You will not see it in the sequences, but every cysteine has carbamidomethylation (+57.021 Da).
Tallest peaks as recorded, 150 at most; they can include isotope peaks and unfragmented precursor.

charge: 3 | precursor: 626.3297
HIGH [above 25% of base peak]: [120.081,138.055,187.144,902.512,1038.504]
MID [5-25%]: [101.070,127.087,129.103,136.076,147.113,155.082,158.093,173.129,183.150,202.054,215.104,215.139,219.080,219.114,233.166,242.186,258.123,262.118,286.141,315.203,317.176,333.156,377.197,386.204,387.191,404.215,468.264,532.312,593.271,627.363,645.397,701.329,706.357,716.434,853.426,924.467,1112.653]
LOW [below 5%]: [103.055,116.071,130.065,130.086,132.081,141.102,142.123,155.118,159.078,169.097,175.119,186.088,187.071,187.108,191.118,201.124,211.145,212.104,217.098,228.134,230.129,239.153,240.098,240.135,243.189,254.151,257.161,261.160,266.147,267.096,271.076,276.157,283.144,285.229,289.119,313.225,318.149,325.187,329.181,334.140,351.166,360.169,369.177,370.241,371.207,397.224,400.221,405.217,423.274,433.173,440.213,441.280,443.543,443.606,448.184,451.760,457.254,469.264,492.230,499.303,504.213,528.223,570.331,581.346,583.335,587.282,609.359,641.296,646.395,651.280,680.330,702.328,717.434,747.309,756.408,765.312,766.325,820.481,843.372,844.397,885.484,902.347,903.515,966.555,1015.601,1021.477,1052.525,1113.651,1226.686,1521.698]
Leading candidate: AM[+15.9949]VDAFNPIWALKQEK [99%]
Chemical formula: C86H133N21O24S
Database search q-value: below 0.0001
Source protein: Glutamate dehydrogenase (HMPREF9195_02299, A0AA87NKC4)
Residues whose order the peaks leave open: A1-M2
Marked peaks: Q immonium 101.070; F immonium 120.081; y(1)-H2O 129.103; y(1)-NH3 130.086; y(1) 147.113; b(2)-CH4SO 155.082; b(2) 219.080; b(3)-CH4SO 254.151; y(2) 276.157; int VDA 286.141; int ALK 313.225; b(3) 318.149; int NPI 325.187; int AFN 333.156; int DAF 334.140; b(4)-CH4SO 369.177; int IWA 371.207; y(3)-H2O 386.204; y(3)-NH3 387.191; int PIW 397.224; y(3) 404.215; y(3) isotope 405.217; b(4) 433.173; b(5)-CH4SO 440.213; int ALKQ 441.280; int DAFN 448.184; y(7)^2 451.760; int PIWA 468.264; int PIWA isotope 469.264; y(8)-H2O^2 499.303; b(5) 504.213; y(4) 532.312; int PIWAL 581.346; b(6)-CH4SO 587.282; y(5) 645.397; y(5) isotope 646.395; b(6) 651.280; b(7)-CH4SO 701.329; b(7)-CH4SO isotope 702.328; y(6) 716.434; y(6) isotope 717.434; b(7)-H2O 747.309; y(7)-NH3 885.484; y(7) 902.512; y(7) isotope 903.515; y(8) 1015.601; y(9) 1112.653; y(9) isotope 1113.651; y(10) 1226.686
Apparently also in the isolation window: TINAFLTDMAR, 2+, precursor 626.82. Ions: y(1) 175.119; b(2) 215.139; b(3) 329.181; y(3) 377.197; b(4) 400.221; y(5) 593.271; y(6) 706.357; y(7) 853.426; y(8) 924.467; y(9) 1038.504

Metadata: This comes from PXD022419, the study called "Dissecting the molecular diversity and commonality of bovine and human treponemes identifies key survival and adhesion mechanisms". Experimental condition: material: cell pellet. The proteins underwent trypsin digestion. Instrument for these spectra: Q Exactive.